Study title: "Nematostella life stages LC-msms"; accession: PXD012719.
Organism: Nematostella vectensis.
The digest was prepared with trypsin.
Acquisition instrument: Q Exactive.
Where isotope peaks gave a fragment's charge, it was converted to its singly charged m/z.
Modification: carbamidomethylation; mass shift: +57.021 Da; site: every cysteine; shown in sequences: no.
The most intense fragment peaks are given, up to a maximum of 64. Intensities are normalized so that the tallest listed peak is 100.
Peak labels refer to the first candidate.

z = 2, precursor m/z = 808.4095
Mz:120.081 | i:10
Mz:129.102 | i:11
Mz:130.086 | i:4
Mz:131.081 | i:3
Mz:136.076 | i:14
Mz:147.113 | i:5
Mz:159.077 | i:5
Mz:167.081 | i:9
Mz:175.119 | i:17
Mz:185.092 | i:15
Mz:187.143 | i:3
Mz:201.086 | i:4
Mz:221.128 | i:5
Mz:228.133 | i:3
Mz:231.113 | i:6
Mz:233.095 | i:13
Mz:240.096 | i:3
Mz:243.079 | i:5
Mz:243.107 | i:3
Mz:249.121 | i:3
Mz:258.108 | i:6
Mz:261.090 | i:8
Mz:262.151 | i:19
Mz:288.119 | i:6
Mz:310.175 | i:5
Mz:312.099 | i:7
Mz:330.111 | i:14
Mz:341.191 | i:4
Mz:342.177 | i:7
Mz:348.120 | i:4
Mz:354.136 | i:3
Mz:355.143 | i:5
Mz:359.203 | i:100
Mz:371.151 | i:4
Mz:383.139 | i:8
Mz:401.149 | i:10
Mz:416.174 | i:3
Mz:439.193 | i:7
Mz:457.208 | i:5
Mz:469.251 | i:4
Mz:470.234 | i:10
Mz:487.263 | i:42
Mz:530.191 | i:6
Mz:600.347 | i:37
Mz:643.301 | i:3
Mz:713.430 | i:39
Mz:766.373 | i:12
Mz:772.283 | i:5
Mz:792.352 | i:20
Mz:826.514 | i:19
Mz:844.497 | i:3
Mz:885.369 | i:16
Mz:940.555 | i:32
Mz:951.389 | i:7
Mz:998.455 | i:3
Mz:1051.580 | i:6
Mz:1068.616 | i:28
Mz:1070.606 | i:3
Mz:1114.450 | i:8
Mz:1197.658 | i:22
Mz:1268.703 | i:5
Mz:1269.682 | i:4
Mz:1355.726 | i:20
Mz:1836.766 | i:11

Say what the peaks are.
y3 359.203
y4 487.263
y6 713.430
y5 600.347
y8 940.555
y9 1068.616
y10 1197.658
y12 1355.726
y2 262.151
y7 826.514
y1 175.119
b8-18 885.369
PS internal 185.092
b3-18 330.111
a2 233.095
b4-18 401.149
y4-17 470.234
PS-18 internal 167.081
b2 261.090
y3-17 342.177
SAE internal 288.119
b5-18 530.191
EQ internal 258.108
y9-17 1051.580
y11 1268.703
SA internal 159.077
b2-18 243.079
y4-18 469.251
AE internal 201.086
b3 348.120
y3-18 341.191
SA-28 internal 131.081
EQ-18 internal 240.096
SAEQ internal 416.174
b9-18 998.455
QN internal 243.107
NL internal 228.133

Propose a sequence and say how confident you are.
EMSAEQNLLLQPSR
Confidence in the match: confident, 99%

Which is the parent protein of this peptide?
DNA polymerase delta subunit 2 (NEMVEDRAFT_v1g244660, A7SEA6), residues 121 to 134.